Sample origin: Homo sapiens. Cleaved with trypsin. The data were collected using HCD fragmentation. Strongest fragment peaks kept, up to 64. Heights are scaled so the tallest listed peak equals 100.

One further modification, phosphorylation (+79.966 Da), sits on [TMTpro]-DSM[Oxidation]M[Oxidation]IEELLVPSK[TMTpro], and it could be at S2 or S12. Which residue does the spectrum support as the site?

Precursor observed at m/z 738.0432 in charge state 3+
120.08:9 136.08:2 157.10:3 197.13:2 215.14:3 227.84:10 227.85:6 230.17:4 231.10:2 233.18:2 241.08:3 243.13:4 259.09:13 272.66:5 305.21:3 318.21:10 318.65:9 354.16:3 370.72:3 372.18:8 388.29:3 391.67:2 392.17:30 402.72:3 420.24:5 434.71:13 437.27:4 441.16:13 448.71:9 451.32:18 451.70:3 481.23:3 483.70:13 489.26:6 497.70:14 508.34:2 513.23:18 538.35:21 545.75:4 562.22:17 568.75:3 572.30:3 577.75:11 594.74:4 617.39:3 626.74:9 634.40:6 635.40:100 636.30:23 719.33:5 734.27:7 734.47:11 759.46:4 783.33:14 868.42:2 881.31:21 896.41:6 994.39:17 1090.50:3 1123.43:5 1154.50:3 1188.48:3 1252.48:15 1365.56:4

S2 accounts for y2 at 538.35, y3 at 635.40 and b4 at 881.31, which S12 cannot do. The position is S2, as in [TMTpro]-DS[Phospho]M[Oxidation]M[Oxidation]IEELLVPSK[TMTpro].

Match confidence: 99%
Peak assignments:
  451.32 y1
  538.35 y2
  635.40 y3
  318.21 y3^2
  734.47 y4
  420.24 b1
  734.27 b3
  881.31 b4
  994.39 b5
  1123.43 b6
  1252.48 b7
  1365.56 b8
  617.39 y3-H2O
  489.26 b2-H3PO4
  636.30 b3-H3PO4
  783.33 b4-H3PO4
  896.41 b5-H3PO4
  1154.50 b7-H3PO4
  1188.48 b7-CH4SO
  197.13 int(VP)
  215.14 int(IE-CO)
  231.10 int(EE-CO)
  241.08 int(EE-H2O)
  243.13 int(IE)
  259.09 int(EE)
  354.16 int(IEE-H2O)
  372.18 int(IEE)
  305.21 whole tag